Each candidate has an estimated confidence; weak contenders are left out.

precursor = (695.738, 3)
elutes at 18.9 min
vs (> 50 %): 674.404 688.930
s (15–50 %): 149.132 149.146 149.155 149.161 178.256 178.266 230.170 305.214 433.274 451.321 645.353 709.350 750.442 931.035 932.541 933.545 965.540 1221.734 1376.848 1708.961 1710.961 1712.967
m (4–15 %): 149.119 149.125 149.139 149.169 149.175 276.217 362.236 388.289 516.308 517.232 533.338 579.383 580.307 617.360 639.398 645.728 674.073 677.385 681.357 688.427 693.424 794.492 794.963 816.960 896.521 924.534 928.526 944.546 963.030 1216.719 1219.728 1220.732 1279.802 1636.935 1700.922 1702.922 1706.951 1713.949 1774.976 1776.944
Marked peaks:
y1+: 451.321
y2+: 579.383
y3+: 693.424
y4+: 750.442
y6+: 1279.802
y7+: 1376.848
y7++: 688.930
b1+: 362.236
b2+: 433.274
b3+: 580.307
b4+: 709.350
y10-NH3+: 1706.951
b3-CH4SO+: 516.308
b4-CH4SO+: 645.353
a4+: 681.357
p-CH4SO+++: 674.404
intact tag: 305.214
Candidates:
* (+304.21)-GAM(+15.99)EPPK(+304.21)GNQK(+304.21) - secure
PTMs: a TMTpro tag on the N-terminus, oxidation on M3, a TMTpro tag on K7 and a TMTpro tag on K11
Molecular formula: C72[13C]21H156N18[15N]6O26S
Calculated monoisotopic mass: 2084.1870 Da
Explained intensity: 39%
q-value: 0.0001
Source protein: Myomesin-1 (Myom1, Q62234)
Protein positions: 1655-1665
Stretches of unproven order: P6-K7

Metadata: Species sampled: Mus musculus. Conditions of this sample: material: heart. The digestion used trypsin. MS2 spectra: HCD, acquired on Orbitrap Fusion Lumos.